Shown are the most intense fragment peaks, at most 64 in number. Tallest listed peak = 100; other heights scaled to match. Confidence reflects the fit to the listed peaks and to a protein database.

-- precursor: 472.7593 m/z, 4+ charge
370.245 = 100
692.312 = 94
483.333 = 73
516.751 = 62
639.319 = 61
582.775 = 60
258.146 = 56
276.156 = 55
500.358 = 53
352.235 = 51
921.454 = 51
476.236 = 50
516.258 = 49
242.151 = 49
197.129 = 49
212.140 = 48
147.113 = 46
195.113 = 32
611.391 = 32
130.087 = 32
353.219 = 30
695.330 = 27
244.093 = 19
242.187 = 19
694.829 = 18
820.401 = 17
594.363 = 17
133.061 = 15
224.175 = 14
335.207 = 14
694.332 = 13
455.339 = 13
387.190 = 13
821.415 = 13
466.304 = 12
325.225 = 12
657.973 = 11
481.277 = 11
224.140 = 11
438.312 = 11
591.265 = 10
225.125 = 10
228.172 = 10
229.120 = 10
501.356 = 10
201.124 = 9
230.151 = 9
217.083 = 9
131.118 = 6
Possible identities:
- KLQLQLDQTKTDAEEK 0.99
Modified residues: none
Calculated monoisotopic mass: 1886.9949 Da
Precursor error: +7.0 ppm
Share of listed intensity explained: 81%
From protein: PH domain-containing protein DDB_G0275795 (DDB_G0275795, Q1ZXL0)
Residues: 517-532
Protein's organism: Dictyostelium discoideum
Precursor neutral mass: 1887.008 Da
Order not fixed by the main ion series: K1-L2, D7-Q8, A13-E14
Peak identities: 147.113 [y1+]; 276.156 [y2+]; 476.236 [y4+]; 591.265 [y5+]; 692.312 [y6+]; 820.401 [y7+]; 921.454 [y8+]; 582.775 [y10++]; 639.319 [y11++]; 242.187 [b2+]; 370.245 [b3+]; 483.333 [b4+]; 611.391 [b5+]; 130.087 [y1-NH3+]; 258.146 [y2-H2O+]; 387.190 [y3-H2O+]; 516.258 [y9-H2O++]; 516.751 [y9-NH3++]; 694.332 [y12-H2O++]; 694.829 [y12-NH3++]; 224.175 [b2-H2O+]; 352.235 [b3-H2O+]; 353.219 [b3-NH3+]; 466.304 [b4-NH3+]; 594.363 [b5-NH3+]; 201.124 [int. LD-CO]; 212.140 [int. TK-H2O]; 217.083 [int. TD]; 229.120 [int. LD]; 230.151 [int. TK]; 242.151 [int. LQ]; 244.093 [int. DQ]; 695.330 [y12-NH3++ M+1]

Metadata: In terms of species, the sample is from Dictyostelium discoideum. Anti-GFP immunoprecipitation from cell lysates, SDS-PAGE, lane cut into three slices, in-gel trypsin digestion; Easy-nLC1000 C18 120 min gradient, Q Exactive top-15 DDA HCD. The protein sample was treated with trypsin for digestion. Fragmentation was carried out by HCD, with Q Exactive as the instrument.